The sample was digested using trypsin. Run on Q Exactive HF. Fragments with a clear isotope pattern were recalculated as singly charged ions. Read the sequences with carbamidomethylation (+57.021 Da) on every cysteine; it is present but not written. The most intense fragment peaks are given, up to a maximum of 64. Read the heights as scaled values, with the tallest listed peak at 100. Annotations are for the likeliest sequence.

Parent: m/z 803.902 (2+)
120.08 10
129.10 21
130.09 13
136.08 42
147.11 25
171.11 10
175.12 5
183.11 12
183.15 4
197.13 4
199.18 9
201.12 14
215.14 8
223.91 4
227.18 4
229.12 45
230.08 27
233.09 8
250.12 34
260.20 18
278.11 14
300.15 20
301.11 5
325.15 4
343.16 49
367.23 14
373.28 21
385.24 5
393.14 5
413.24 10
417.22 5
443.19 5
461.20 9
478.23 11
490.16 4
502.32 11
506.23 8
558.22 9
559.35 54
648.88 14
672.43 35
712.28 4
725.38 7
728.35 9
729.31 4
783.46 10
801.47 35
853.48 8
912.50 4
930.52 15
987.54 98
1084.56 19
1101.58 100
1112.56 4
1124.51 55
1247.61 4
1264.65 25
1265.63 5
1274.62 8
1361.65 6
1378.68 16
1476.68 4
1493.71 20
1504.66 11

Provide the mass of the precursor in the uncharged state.
Neutral mass: 1605.789 Da; formula: (m/z − 1.00728) × 2.

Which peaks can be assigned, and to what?
y1+ = 147.11; y2+ = 260.20; y3+ = 373.28; y4+ = 502.32; y5+ = 559.35; y6+ = 672.43; y7+ = 801.47; y8+ = 930.52; y9+ = 987.54; y10+ = 1101.58; y11+ = 1264.65; y12+ = 1378.68; y13+ = 1493.71; b2+ = 229.12; b3+ = 343.16; b4+ = 506.23; y1-H2O+ = 129.10; y1-NH3+ = 130.09; y7-H2O+ = 783.46; y8-H2O+ = 912.50; y10-NH3+ = 1084.56; y11-NH3+ = 1247.61; y12-NH3+ = 1361.65; y13-NH3+ = 1476.68; b3-H2O+ = 325.15; a2+ = 201.12; a4+ = 478.23; internal LG = 171.11; internal LI-CO = 199.18; internal LI = 227.18; internal DN = 230.08; internal NY-CO = 250.12; internal NY = 278.11; internal ELG = 300.15; internal NGE = 301.11; internal DNY = 393.14; internal LGEL = 413.24; immonium Y = 136.08

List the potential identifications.
  IDNYNGEELGELIK	99%

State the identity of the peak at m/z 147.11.
The ion observed at m/z 147.11 is y1+. It represents the last residue (K), charge 1+.

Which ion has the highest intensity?
At m/z 1101.58: y10+, corresponding to the last 10 residues (NGEELGELIK), charge 1+.